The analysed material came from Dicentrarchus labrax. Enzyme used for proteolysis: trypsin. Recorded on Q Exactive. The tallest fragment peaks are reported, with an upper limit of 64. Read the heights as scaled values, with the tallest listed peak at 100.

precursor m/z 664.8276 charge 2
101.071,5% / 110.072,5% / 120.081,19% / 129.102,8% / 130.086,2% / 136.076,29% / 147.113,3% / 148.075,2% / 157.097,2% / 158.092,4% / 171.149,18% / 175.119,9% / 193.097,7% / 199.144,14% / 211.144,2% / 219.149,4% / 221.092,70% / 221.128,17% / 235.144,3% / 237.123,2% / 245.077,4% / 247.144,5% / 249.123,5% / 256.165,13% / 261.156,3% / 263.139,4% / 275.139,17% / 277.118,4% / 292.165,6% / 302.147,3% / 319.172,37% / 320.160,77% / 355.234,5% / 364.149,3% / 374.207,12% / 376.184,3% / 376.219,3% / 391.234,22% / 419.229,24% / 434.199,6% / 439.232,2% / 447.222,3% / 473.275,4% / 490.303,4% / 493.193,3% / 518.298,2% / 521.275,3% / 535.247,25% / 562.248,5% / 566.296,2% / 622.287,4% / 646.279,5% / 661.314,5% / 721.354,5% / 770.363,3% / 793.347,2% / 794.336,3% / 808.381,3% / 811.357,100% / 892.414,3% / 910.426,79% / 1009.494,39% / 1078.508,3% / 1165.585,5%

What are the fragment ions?
  175.119 y1 +R
  319.172 y3 +SG
  434.199 y4 +D
  535.247 y5 +T
  811.357 y7 +FE
  910.426 y8 +V
  1009.494 y9 +V
  1165.585 y11 +GV
  221.092 b2 +YG
  320.160 b3 +V
  419.229 b4 +V
  518.298 b5 +V
  158.092 y1-NH3
  646.279 y6-H2O
  793.347 y7-H2O
  794.336 y7-NH3
  892.414 y8-H2O
  302.147 b3-H2O
  193.097 a2
  292.165 a3
  391.234 a4
  490.303 a5
  129.102 internal GV-CO
  157.097 internal GV
  171.149 internal VV-CO
  199.144 internal VV
  219.149 internal VF-CO
  247.144 internal VF
  256.165 internal GVV
  277.118 internal FE
  355.234 internal GVVV
  376.184 internal VFE
  120.081 immonium F
  136.076 immonium Y

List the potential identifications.
YGVVVFETDSGR
Probability correct: 99%
Alternative assignments: n/a
Likely interfering peptide: TFDEIVMDTQK/2 at m/z 663.82, with y1 147.113, b2 249.123, b3 364.149, y3 376.219, b4 493.193, y5 622.287, y6 721.354, y9 1078.508